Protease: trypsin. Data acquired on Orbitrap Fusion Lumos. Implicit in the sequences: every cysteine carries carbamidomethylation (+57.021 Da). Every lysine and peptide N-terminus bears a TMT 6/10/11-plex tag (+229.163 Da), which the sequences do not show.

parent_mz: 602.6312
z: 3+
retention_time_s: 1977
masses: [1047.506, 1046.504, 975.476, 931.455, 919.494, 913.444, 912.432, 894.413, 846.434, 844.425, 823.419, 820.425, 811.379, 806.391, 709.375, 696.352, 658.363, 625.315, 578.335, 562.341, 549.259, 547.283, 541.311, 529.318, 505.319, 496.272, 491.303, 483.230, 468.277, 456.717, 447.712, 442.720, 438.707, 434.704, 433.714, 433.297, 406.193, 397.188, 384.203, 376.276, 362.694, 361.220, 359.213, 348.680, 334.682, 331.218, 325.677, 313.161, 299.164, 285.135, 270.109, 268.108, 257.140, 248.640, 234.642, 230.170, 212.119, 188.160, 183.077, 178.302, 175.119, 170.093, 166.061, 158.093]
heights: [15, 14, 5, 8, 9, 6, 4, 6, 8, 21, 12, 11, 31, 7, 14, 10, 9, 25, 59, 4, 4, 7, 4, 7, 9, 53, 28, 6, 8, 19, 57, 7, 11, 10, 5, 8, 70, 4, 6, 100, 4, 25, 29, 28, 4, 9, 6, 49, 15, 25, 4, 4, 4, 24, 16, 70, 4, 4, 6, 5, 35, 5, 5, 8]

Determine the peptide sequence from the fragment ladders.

The precursor is at m/z 602.6312, its charge is 3+, and its neutral mass is 1804.872 Da.

y series | from C-terminus | start H2O + H+ (19.018):
y1 376.276: +357.258 = K(+229.16)
y2 491.303: +115.027 = D
y3 578.335: +87.032 = S
y4 709.375: +131.040 = M
y5 823.419: +114.044 = N
From: last y ion; to: whole peptide (MH+); difference: 982.46 = an unassigned stretch

b ladder as read from the N-terminus, with a proton (1.007) as the base:
b1 359.213: +358.206 = E with the terminal +229.16
b2 496.272: +137.059 = H
b3 625.315: +129.043 = E
b4 696.352: +71.037 = A
b5 811.379: +115.027 = D
b6 912.432: +101.053 = T

From b 912.432, y 823.419 and the neutral mass: 71.04 = A

Answer: the peptide is EHEADTANMSDK, with calculated mass 1804.867 Da.

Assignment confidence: 99%
Fragment assignments:
376.276	y1
230.170	tag ion
406.193	b5^2
578.335	y3
447.712	b6-H2O^2
496.272	b2
313.161	b3^2
811.379	b5
359.213	b1
491.303	y2
348.680	b4^2
625.315	b3
248.640	b2^2
456.717	b6^2
709.375	y4
823.419	y5
696.352	b4
331.218	a1
468.277	a2
806.391	y5-NH3
483.230	b7-H2O^2
894.413	b6-H2O
397.188	b5-H2O^2
549.259	b8^2
912.432	b6
Probable co-eluting peptide: EVAEADSVR [z=2] - y1 175.119, y3 361.220, b3 529.318, y5 547.283, b4 658.363, b6 844.425, y8 846.434, b7 931.455